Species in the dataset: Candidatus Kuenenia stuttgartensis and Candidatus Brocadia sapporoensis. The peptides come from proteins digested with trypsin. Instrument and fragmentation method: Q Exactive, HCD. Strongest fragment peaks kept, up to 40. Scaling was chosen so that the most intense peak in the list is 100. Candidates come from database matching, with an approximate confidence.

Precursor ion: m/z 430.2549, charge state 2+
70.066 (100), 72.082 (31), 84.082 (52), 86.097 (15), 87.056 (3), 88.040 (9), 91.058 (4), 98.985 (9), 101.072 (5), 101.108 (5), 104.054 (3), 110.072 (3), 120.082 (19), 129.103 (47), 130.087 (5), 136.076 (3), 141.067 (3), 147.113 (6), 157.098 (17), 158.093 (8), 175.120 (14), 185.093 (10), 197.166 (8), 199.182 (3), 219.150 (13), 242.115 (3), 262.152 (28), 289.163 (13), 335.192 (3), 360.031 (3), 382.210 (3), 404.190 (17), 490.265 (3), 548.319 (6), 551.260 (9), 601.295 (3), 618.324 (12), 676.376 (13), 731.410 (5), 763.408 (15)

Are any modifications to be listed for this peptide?
No modifications to list.

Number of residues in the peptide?
It has 7 residues.

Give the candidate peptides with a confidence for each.
KIQLDSR
How sure: 99%
Lower-ranked matches: n/a

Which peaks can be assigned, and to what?
84.082 -> imm K-NH3, 262.152 -> y2, 86.097 -> imm L/I, 175.120 -> y1, 618.324 -> y5, 88.040 -> imm D, 158.093 -> y1-NH3, 731.410 -> y6, 101.072 -> imm Q, 101.108 -> a1, 490.265 -> y4, 601.295 -> y5-NH3

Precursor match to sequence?
The theoretical value, m/z 430.2534, yields a relative error of +3.4 ppm.